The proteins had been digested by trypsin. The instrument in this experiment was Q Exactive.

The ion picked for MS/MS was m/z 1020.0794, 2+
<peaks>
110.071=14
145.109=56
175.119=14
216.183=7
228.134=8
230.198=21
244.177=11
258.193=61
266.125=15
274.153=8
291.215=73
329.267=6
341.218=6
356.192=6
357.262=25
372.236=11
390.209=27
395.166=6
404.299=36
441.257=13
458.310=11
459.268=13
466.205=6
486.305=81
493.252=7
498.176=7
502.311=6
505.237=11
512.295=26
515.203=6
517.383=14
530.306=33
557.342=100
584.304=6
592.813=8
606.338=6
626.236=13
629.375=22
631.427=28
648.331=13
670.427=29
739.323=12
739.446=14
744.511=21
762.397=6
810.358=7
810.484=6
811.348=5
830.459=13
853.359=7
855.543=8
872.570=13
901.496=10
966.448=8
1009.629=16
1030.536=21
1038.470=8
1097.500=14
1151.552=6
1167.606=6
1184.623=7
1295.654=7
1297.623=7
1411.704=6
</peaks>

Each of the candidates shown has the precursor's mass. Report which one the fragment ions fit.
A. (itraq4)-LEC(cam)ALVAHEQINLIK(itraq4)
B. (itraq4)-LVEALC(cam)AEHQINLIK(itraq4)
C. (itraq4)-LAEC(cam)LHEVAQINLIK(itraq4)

B. Count the b and y ions that match: 13 for A, 19 for B and 11 for C.

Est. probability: 99%
Fragment annotation:
110.071,imm H
145.109,whole tag
228.134,int IN
230.198,a1
258.193,b1
266.125,int HQ
291.215,y1
329.267,a2
341.218,int INL
356.192,int QIN
357.262,b2
395.166,int EHQ
404.299,y2
458.310,a3
466.205,int AEHQ
486.305,b3
493.252,int HQIN
498.176,int C(cam)AEH
517.383,y3
557.342,b4
584.304,b9²⁺
631.427,y4
648.331,b10²⁺
670.427,b5
744.511,y5
830.459,b6
855.543,y6-NH3
872.570,y6
901.496,b7
1009.629,y7
1030.536,b8
1167.606,b9
1295.654,b10